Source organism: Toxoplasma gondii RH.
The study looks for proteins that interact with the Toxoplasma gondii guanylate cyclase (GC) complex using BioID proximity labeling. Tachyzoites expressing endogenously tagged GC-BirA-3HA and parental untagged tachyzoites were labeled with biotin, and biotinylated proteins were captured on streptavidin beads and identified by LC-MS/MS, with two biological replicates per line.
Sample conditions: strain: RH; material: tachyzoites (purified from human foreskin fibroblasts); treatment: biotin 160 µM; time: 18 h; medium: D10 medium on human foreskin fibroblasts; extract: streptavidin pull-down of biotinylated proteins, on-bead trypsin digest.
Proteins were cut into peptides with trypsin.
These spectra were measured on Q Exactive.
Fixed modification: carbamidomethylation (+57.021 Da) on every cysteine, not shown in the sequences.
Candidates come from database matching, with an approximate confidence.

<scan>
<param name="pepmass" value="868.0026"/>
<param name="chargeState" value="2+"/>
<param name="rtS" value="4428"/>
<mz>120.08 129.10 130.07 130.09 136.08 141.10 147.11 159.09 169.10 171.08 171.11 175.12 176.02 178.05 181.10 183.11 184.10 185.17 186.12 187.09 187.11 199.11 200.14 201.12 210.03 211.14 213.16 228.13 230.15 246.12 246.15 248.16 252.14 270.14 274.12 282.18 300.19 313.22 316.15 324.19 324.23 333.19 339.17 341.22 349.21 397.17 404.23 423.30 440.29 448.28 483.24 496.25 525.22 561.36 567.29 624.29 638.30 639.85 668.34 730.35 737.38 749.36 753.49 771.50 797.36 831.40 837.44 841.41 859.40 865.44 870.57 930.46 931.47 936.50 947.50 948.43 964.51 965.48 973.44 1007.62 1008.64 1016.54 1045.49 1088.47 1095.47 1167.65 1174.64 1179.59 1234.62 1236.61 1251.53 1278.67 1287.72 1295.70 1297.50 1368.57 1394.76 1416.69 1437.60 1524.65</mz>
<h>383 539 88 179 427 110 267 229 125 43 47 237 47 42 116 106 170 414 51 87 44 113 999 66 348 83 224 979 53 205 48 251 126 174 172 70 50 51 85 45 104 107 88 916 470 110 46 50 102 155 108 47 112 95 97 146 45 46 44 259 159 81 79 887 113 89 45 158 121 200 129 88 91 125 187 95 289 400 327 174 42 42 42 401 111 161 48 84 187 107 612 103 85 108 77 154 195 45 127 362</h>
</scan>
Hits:
1) NILVQCHVPLLVTTK - 0.99
Modified residues: only the fixed ones
Error: +2.6 ppm
Cleavages seen: 12 of 14
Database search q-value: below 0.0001
From protein: 3-ketoacyl-CoA reductase, putative (BN1205_019350, V4ZM35)
Residues: 242-256
Species: Toxoplasma gondii
Order not shown by the fragments: N1-I2, P9-L10
Peak identities: 147.11 y1; 248.16 y2; 349.21 y3; 448.28 y4; 561.36 y5; 771.50 y7; 870.57 y8; 1007.62 y9; 1167.65 y10; 1295.70 y11; 228.13 b2; 341.22 b3; 440.29 b4; 865.44 b7; 964.51 b8; 1174.64 b10; 1287.72 b11; 129.10 y1-H2O; 130.09 y1-NH3; 230.15 y2-H2O; 753.49 y7-H2O; 639.85 y11-NH3++; 324.19 b3-NH3; 200.14 a2; 313.22 a3; 837.44 a7; 324.23 internal PLL; 397.17 internal CHV; 423.30 internal VPLL; 525.22 internal VQCH
Likely also present: LVSWYDNEYAYSAR (2+), giving 175.12 y1; 213.16 b2; 300.19 b3; 333.19 y3; 496.25 y4; 567.29 y5; 730.35 y6; 859.40 y7; 973.44 y8; 1088.47 y9; 1251.53 y10; 1437.60 y11; 1524.65 y12